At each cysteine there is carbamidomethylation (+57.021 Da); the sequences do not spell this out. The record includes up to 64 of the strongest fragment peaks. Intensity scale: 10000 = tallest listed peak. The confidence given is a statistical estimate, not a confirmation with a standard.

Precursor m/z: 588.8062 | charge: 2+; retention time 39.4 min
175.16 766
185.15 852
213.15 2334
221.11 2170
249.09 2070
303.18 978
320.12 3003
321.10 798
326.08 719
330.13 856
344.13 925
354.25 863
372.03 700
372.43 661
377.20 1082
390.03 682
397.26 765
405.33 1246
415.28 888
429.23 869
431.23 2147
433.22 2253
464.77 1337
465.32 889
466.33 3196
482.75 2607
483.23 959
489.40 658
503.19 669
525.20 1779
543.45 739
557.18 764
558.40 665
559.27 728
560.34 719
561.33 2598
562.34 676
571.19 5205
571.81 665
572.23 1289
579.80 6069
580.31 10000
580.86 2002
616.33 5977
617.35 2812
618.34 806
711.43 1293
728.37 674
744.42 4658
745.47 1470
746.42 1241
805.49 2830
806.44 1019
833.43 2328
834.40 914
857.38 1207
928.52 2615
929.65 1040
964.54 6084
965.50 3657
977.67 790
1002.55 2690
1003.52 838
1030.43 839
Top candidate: TFALQGQQQR
ID confidence: 99%
Theoretical neutral mass: 1175.6047 Da; Matched intensity: 45%; Organism: Prymnesium parvum; Measured neutral mass: 1175.598 Da
Labelled peaks:
ion	m/z
y1	175.16
y2	303.18
y3	431.23
y4	559.27
y5	616.33
y6	744.42
y7++	429.23
y8	928.52
y8++	464.77
b2	249.09
b3	320.12
b4	433.22
b5	561.33
b9	1002.55
b4-H2O	415.28
b5-H2O	543.45
b7-H2O	728.37
a2	221.11
a4	405.33
y7 or b8-NH3	857.38
prec-H2O++	579.80
b5 M+1	562.34
y5 M+1	617.35
y6 M+1	745.47
y8 M+1	929.65
b9 M+1	1003.52

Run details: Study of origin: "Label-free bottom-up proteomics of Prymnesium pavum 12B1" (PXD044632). Species of origin: Prymnesium parvum. Sample conditions: strain: 12B1; material: lyophilized cell pellet; extract: tryptic peptides (urea/SDS lysate). Digestion enzyme: trypsin. Setup: Orbitrap Fusion, CID. MS2 resolution: low (0.5 m/z tolerance).